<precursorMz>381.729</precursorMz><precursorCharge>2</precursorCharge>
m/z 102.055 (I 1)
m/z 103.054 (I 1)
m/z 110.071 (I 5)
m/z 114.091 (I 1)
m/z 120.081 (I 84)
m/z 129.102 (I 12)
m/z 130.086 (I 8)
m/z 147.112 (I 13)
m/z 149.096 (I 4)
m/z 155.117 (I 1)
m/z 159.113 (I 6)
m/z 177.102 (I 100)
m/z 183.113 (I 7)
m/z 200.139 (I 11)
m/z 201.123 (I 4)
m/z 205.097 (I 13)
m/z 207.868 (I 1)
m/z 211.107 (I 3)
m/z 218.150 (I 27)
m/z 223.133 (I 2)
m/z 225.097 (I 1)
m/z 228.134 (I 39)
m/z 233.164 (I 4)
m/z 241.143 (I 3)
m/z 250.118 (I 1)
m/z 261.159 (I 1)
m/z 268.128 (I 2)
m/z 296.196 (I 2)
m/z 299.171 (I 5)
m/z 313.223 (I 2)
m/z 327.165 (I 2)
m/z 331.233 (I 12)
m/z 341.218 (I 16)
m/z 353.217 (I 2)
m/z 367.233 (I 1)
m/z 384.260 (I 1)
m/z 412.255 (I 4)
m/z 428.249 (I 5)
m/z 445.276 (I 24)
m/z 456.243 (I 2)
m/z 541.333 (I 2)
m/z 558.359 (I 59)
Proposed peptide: GFLNIAK
Confidence: 99%
Could also be: none
PTMs: none | Elemental formula: C36H59N9O9 | Calculated monoisotopic mass: 761.4436 Da | Explained intensity: 90% | Organism: Homo sapiens
What each peak is: 120.08: immonium F, 129.10: y1-H2O, 130.09: y1-NH3, 147.11: y1, 177.10: a2, 200.14: y2-H2O, 201.12: y2-NH3, 205.10: b2, 218.15: y2, 228.13: int(LN), 233.16: int(FL-CO), 261.16: int(FL), 299.17: int(NIA), 313.22: y3-H2O, 331.23: y3, 341.22: int(LNI), 353.22: y6^2, 412.26: int(LNIA), 428.25: y4-NH3, 445.28: y4, 541.33: y5-NH3, 558.36: y5

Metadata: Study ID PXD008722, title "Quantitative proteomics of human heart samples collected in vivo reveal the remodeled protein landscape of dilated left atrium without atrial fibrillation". The origin of the sample is Homo sapiens. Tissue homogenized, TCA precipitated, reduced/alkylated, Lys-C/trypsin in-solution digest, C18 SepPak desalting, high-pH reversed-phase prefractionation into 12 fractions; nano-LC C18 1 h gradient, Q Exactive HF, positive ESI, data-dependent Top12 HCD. Recorded for this sample: material: right atrium biopsy; clinical group: mitral valve regurgitation; fraction: 3. The peptides come from proteins digested with trypsin. For these spectra the fragmentation method was HCD.